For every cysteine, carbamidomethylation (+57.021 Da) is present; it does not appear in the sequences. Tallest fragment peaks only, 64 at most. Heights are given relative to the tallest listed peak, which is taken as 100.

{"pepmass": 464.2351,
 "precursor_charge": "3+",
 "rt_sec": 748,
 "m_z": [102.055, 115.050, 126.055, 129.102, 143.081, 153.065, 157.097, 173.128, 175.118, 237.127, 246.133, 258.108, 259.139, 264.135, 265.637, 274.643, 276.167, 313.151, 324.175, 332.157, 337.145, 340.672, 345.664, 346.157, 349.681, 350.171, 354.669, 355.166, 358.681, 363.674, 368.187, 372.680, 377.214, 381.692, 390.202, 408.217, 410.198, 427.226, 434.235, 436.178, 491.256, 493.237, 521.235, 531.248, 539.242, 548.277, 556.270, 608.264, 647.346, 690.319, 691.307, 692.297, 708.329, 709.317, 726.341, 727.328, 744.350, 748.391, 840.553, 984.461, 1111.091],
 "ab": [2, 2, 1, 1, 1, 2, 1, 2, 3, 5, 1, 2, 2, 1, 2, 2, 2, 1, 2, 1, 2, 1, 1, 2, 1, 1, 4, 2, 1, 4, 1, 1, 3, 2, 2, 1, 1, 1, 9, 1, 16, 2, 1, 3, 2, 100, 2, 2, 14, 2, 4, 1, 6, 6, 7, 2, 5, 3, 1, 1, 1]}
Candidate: (ac)-QKQESTVGGGTTR
P(correct): 99%
Chemical formula: C55H95N19O23 | Monoisotopic mass: 1389.6848 Da | Error: -1.0 ppm | Protein's organism: Homo sapiens | Residues the ladder does not order: Q1-Q3
Explained peaks:
immonium E	102.055
int(GG)	115.050
int(VG-CO)	129.102
a1	143.081
int(VG)	157.097
y1	175.118
y5-H2O(2+)	237.127
y5(2+)	246.133
int(QE)	258.108
y2-NH3	259.139
y6-H2O(2+)	265.637
y6(2+)	274.643
y2	276.167
b5-H2O(2+)	313.151
y7(2+)	324.175
b6-H2O(2+)	363.674
b6(2+)	372.680
y3	377.214
b3-NH3	410.198
b3	427.226
y4	434.235
y5	491.256
y6-NH3	531.248
b4-NH3	539.242
y6	548.277
b4	556.270
y7	647.346
b6-H2O	726.341
b6-NH3	727.328
b6	744.350
y8	748.391

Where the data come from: The sample comes from Homo sapiens. The protein sample was treated with trypsin for digestion. Fragmentation mode: HCD.